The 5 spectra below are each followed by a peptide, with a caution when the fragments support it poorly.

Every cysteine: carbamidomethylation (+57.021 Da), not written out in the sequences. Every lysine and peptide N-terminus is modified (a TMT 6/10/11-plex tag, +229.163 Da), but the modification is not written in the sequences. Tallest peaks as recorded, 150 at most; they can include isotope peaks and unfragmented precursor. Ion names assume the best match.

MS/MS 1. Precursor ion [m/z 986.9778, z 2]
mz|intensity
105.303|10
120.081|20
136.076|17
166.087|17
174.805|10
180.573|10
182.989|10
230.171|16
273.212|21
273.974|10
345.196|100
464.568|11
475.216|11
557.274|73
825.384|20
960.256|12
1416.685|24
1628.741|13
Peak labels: y1 = 166.087 | y11 = 1416.685 | y13 = 1628.741 | b1 = 345.196 | b3 = 557.274 | b5-NH3 = 825.384 | int PTFE = 475.216 | imm(F) = 120.081 | imm(Y) = 136.076 | tag ion = 230.171
Peptide matches:
  DPDERPTFEYIQSF | tentative

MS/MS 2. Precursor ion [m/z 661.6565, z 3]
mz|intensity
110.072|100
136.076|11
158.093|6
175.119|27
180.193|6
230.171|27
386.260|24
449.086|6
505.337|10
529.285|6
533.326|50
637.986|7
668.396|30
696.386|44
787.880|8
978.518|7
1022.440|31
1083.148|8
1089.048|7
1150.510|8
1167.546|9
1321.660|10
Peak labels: y1 = 175.119 | y9 = 1022.440 | y10 = 1150.510 | b2 = 386.260 | b3 = 533.326 | b4 = 696.386 | y1-NH3 = 158.093 | a3 = 505.337 | a4 = 668.396 | imm(H) = 110.072 | imm(Y) = 136.076 | tag ion = 230.171
Peptide matches:
  GVFYHQGQCCIAASR | good
Modified residues: only the fixed ones
Elemental formula: C82[13C]4H132N25[15N]O24S2
Explained intensity: 83%
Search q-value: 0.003

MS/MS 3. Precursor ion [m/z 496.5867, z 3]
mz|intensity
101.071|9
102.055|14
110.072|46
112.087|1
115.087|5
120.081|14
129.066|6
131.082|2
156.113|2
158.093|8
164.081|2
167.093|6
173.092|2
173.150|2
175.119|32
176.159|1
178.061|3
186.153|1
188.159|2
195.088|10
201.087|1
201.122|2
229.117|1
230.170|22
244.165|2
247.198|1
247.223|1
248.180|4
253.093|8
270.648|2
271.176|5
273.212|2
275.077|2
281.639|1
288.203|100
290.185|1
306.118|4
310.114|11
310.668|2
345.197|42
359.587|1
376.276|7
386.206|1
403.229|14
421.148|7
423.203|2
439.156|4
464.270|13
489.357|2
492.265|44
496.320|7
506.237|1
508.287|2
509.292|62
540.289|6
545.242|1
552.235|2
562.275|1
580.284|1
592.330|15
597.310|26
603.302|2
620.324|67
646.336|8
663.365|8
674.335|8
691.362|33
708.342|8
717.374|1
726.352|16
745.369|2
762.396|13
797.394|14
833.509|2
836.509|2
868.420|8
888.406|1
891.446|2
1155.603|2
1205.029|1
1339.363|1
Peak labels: y1 = 175.119 | y2 = 288.203 | y3 = 403.229 | y4 = 540.289 | y4²⁺ = 270.648 | y5 = 597.310 | y6 = 726.352 | y7 = 797.394 | y8 = 868.420 | b1 = 345.197 | b2 = 492.265 | b3 = 620.324 | b4 = 691.362 | b5 = 762.396 | b6 = 891.446 | y1-NH3 = 158.093 | y2-NH3 = 271.176 | y3-NH3 = 386.206 | y5-NH3 = 580.284 | y6-H2O = 708.342 | b3-NH3 = 603.302 | b4-NH3 = 674.335 | b5-NH3 = 745.369 | a2 = 464.270 | a3 = 592.330 | a4 = 663.365 | int GH-CO = 167.093 | int AE-CO = 173.092 | int GH = 195.088 | int AE = 201.087 | int DL-CO = 201.122 | int DL = 229.117 | int HD = 253.093 | int GHD = 310.114 | int EGHD = 439.156 | imm(Q) = 101.071 | imm(E) = 102.055 | imm(H) = 110.072 | imm(R-NH3) = 112.087 | imm(F) = 120.081 | tag ion = 230.170
Peptide matches:
  DFQAAEGHDLR | firm
Modified residues: only the fixed ones
Elemental formula: C61[13C]4H99N18[15N]O21
Explained intensity: 80%
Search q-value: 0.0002

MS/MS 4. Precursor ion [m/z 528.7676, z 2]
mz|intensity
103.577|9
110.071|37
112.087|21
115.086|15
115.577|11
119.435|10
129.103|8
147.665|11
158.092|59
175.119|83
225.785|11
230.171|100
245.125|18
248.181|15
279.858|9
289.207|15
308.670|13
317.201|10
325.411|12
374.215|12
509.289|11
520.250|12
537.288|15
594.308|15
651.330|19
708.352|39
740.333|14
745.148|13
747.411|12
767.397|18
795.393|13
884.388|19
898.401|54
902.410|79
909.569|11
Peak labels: y1 = 175.119 | y6 = 520.250 | y8 = 740.333 | b1 = 317.201 | b3 = 537.288 | b4 = 594.308 | b5 = 651.330 | b6 = 708.352 | y1-NH3 = 158.092 | y2-NH3 = 245.125 | a1 = 289.207 | a3 = 509.289 | imm(R-NH3) = 112.087 | tag ion = 230.171
Peptide matches:
  SGYGGGSSR | firm
Modified residues: only the fixed ones
Elemental formula: C40[13C]4H70N13[15N]O16
Explained intensity: 52%
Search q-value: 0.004

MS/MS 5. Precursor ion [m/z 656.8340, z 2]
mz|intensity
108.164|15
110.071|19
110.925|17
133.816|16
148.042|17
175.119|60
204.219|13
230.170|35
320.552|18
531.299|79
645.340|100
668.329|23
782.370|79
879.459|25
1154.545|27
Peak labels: y1 = 175.119 | y5 = 668.329 | y6 = 782.370 | b3 = 531.299 | b4 = 645.340 | b6 = 879.459 | imm(H) = 110.071 | tag ion = 230.170
Peptide matches:
  SVDNPHVCR | firm
Modified residues: only the fixed ones
Elemental formula: C51[13C]4H90N17[15N]O17S
Explained intensity: 77%
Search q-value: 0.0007

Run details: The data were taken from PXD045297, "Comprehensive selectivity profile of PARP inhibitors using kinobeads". The sample analysed here came from Homo sapiens. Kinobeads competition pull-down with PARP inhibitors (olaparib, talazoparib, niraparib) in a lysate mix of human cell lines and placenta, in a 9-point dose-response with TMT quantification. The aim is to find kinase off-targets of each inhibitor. Digestion was done with trypsin.